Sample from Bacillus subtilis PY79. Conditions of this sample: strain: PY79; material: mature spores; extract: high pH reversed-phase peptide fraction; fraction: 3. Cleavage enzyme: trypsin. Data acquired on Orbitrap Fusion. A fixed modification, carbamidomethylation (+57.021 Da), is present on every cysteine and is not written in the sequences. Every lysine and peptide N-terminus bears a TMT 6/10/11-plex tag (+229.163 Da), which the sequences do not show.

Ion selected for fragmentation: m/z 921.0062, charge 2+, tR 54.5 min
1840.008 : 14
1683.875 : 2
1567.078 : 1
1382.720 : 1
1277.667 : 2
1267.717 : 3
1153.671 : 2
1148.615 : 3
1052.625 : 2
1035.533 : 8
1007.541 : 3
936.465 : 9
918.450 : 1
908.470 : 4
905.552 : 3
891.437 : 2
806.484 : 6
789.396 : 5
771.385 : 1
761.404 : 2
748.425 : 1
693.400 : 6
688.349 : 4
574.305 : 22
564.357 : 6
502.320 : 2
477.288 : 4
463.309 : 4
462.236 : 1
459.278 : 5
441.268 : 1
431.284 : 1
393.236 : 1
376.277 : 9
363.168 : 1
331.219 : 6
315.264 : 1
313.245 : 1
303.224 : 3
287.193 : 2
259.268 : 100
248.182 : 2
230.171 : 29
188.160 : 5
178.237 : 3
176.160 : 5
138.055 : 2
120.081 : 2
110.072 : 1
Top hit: TQN[Deamidated]NTFVIETSK (confident, 99%)
Mods: deamidation on N3; Molecular formula: C75[13C]8H135N17[15N]2O27; Theoretical neutral mass: 1839.9984 Da; Bonds covered: 11 of 11; From protein: Bacilliredoxin reductase Bdr (bdr, P50736); Residues whose order the peaks leave open: none
Peak annotations:
376.28: y1 +K
463.31: y2 +S
564.36: y3 +T
693.40: y4 +E
806.48: y5 +I
905.55: y6 +V
1052.63: y7 +F
1153.67: y8 +T
1267.72: y9 +N
331.22: b1 +T
459.28: b2 +Q
574.31: b3 +N[Deamidated]
688.35: b4 +N
789.40: b5 +T
936.47: b6 +F
1035.53: b7 +V
1148.62: b8 +I
1277.67: b9 +E
441.27: b2-H2O
771.39: b5-H2O
918.45: b6-H2O
303.22: a1
431.28: a2
761.40: a5
908.47: a6
1007.54: a7
363.17: internal NTF
462.24: internal NTFV
120.08: imm. F
230.17: tag ion